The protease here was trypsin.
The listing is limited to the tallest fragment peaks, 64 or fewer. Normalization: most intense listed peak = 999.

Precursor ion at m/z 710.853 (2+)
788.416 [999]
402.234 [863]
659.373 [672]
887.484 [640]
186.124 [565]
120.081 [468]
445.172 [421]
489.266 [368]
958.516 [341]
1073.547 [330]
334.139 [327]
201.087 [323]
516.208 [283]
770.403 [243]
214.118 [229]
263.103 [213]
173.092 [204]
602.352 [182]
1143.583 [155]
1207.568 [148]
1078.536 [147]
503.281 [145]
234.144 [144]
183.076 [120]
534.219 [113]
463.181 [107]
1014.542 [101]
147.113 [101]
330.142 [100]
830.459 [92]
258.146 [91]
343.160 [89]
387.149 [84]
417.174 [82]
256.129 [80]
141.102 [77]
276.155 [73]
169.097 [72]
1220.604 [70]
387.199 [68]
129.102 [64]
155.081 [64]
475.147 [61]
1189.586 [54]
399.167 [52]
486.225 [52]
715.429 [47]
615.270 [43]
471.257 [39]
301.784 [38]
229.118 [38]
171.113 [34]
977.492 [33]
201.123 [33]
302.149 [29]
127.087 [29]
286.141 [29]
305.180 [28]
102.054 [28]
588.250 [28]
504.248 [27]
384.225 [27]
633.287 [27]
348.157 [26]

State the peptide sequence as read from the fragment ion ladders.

The neutral mass is 1419.691 Da for the 2+ precursor at m/z 710.853.

The y series is read from the C-terminus and starts from water plus a proton (19.018):
y1 147.113: +128.095 = K
y2 234.144: +87.031 = S
y3 305.180: +71.036 = A
y4 402.234: +97.054 = P
y5 489.266: +87.032 = S
y6 602.352: +113.086 = L/I
y7 659.373: +57.021 = G
y8 788.416: +129.043 = E
y9 887.484: +99.068 = V
y10 958.516: +71.032 = A
y11 1073.547: +115.031 = D
y12 1220.604: +147.057 = F
Delta (MH+ - last y): 200.09 = a gap that could be A + E

Beginning at a proton (1.007), read the b ions from the N-terminus:
b2 201.087: +200.080 = a gap that could be A + E
b3 348.157: +147.070 = F
b4 463.181: +115.024 = D
b5 534.219: +71.038 = A
b6 633.287: +99.068 = V

The steps fix [200.080]FDAVEGLSPASK, where a mass stands for residues that they leave open. I and L are not distinguished.

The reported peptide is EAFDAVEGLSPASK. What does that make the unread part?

200.080: EA, 200.080 by calculation
The peptide's calculated mass is 1419.688 Da.

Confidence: very high
Explained peaks: 147.113 is y1, 234.144 is y2, 305.180 is y3, 402.234 is y4, 489.266 is y5, 602.352 is y6, 659.373 is y7, 788.416 is y8, 887.484 is y9, 958.516 is y10, 1073.547 is y11, 1220.604 is y12, 201.087 is b2, 348.157 is b3, 463.181 is b4, 534.219 is b5, 633.287 is b6, 129.102 is y1-H2O, 384.225 is y4-H2O, 471.257 is y5-H2O, 770.403 is y8-H2O, 183.076 is b2-H2O, 330.142 is b3-H2O, 445.172 is b4-H2O, 516.208 is b5-H2O, 615.270 is b6-H2O, 102.054 is a1, 173.092 is a2, 141.102 is internal PA-CO, 169.097 is internal PA, 171.113 is internal AV, 201.123 is internal LS, 229.118 is internal VE, 256.129 is internal SPA, 258.146 is internal GLS, 263.103 is internal FD, 286.141 is internal DAV, 334.139 is internal AFD, 120.081 is immonium F
Likely interfering peptide: NVETM[+15.9949]DLVNIEK (2+, m/z 710.85): 214.118 is b2, 276.155 is y2, 343.160 is b3, 503.281 is y4, 830.459 is y7, 977.492 is y8